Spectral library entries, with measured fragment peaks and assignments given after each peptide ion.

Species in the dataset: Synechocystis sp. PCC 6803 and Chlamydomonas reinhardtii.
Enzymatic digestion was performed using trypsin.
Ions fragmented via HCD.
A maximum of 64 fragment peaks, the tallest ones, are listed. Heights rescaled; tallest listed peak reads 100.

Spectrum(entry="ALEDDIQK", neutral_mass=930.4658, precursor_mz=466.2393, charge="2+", peak_mz=[129.102, 157.133, 175.946, 182.676, 185.128, 196.834, 226.265, 226.281, 241.165, 243.134, 257.161, 257.296, 258.144, 275.171, 360.103, 503.283, 586.698, 618.306, 619.317, 669.890, 726.928, 729.338, 747.349, 860.448], ab=[13.4, 100.0, 6.3, 5.7, 32.4, 6.7, 35.2, 86.9, 8.1, 9.8, 7.0, 6.3, 9.8, 7.7, 20.0, 10.6, 6.2, 26.7, 6.9, 6.4, 6.8, 11.6, 48.2, 6.1], annotation=["y1-H2O", "a2", "", "", "b2", "", "", "", "", "LE internal", "y2-H2O", "", "y2-NH3", "y2", "EDD internal", "y4", "", "y5", "", "", "", "y6-H2O", "y6", ""])
Match confidence: 0.99

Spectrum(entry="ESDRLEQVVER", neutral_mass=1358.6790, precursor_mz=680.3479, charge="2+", peak_mz=[125.642, 170.092, 175.119, 176.598, 201.361, 212.100, 226.268, 226.285, 267.667, 269.019, 307.711, 323.565, 338.182, 378.893, 495.711, 514.795, 615.825, 630.354, 671.341, 736.598, 759.398, 858.388, 872.485, 943.380, 957.464, 1007.442, 1039.504, 1056.534, 1071.437, 1185.568], ab=[9.6, 42.4, 50.9, 11.2, 8.0, 7.9, 100.0, 46.4, 7.6, 9.7, 9.1, 8.2, 39.6, 7.3, 9.2, 29.8, 37.7, 19.4, 69.4, 9.8, 16.1, 10.6, 18.4, 11.6, 25.1, 21.9, 9.4, 12.2, 15.9, 36.4], annotation=["", "", "y1", "", "", "", "", "", "", "", "", "", "", "", "", "y8 2+", "y10 2+", "y5", "precursor-H2O 2+", "", "y6", "b7", "y7", "", "b8", "", "b9-NH3", "b9", "", "b10"])
Match confidence: 0.99